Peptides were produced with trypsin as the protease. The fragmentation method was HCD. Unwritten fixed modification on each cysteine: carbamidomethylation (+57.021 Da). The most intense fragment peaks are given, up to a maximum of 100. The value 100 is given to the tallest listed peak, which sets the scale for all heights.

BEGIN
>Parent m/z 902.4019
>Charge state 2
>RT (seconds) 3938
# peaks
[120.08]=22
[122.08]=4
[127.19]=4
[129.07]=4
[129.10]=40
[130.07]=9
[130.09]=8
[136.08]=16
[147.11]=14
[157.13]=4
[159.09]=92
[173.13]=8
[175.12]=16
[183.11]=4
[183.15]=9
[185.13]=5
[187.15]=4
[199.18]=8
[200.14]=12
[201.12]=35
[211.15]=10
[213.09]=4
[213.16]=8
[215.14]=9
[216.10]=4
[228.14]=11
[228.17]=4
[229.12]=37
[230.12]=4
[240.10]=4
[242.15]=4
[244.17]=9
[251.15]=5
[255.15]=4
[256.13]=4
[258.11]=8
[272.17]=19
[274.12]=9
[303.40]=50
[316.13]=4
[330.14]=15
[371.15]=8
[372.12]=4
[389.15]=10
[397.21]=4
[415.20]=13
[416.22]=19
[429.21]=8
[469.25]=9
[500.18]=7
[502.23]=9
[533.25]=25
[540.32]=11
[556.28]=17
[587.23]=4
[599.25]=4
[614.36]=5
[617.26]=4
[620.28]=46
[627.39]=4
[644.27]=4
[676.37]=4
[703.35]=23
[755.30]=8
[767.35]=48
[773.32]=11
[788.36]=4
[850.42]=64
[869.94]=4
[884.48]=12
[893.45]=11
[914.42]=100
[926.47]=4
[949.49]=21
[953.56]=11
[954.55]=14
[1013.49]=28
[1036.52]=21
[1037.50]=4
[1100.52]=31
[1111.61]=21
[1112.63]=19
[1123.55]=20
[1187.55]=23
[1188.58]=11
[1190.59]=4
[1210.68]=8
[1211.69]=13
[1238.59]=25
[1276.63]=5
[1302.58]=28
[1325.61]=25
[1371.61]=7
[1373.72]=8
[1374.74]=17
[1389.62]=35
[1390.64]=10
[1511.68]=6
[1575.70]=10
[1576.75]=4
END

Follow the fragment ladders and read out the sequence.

Precursor (2+) at m/z 902.4019: neutral mass 1802.789 Da.

y series | from C-terminus | start H2O + H+ (19.018):
y1 175.12: +156.10 = R
y2 272.17: +97.05 = P
y(n) 533.25: +261.08 = a gap, perhaps C(+57.02) + T, or M(+15.99) + N
y(n) 620.28: +87.03 = S
y(n) 767.35: +147.07 = F
y(n) 914.42: +147.07 = F
y(n) 1013.49: +99.07 = V
y(n) 1100.52: +87.03 = S
y(n) 1187.55: +87.03 = S
y(n) 1302.58: +115.03 = D
y(n) 1389.62: +87.04 = S
y(n) 1575.70: +186.08 = W
Taking the last y ion from MH+ leaves 228.10 = a gap, perhaps D + L/I, or E + V, or M + P, or N + N

For the b series, read from the N-terminus and start from a proton (1.007):
b2 229.12: +228.11 = a gap, perhaps D + L/I, or E + V, or M + P
b3 415.20: +186.08 = W
b4 502.23: +87.03 = S
b5 617.26: +115.03 = D

So far the sequence reads [gap 228.11]WSDSSVFFS[gap 261.08]PR, with masses in place of the unread parts.

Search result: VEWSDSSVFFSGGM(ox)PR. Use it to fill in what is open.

The gap of 228.11 is VE, calculated 228.111.
The gap of 261.08 is GGM(ox), calculated 261.078.
The whole peptide comes to 1802.793 Da, against 1802.789 measured.

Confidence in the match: 0.99
Annotated peaks: 175.12 y1, 272.17 y2, 533.25 y5, 620.28 y6, 767.35 y7, 914.42 y8, 1013.49 y9, 1100.52 y10, 1187.55 y11, 1302.58 y12, 1389.62 y13, 1575.70 y14, 229.12 b2, 415.20 b3, 502.23 b4, 617.26 b5, 255.15 y2-NH3, 469.25 y5-CH4SO, 556.28 y6-CH4SO, 703.35 y7-CH4SO, 850.42 y8-CH4SO, 949.49 y9-CH4SO, 1036.52 y10-CH4SO, 1123.55 y11-CH4SO, 1238.59 y12-CH4SO, 1325.61 y13-CH4SO, 1371.61 y13-H2O, 599.25 b5-H2O, 201.12 a2, 274.12 internal WS, 316.13 internal EW, 120.08 F immonium, 159.09 W immonium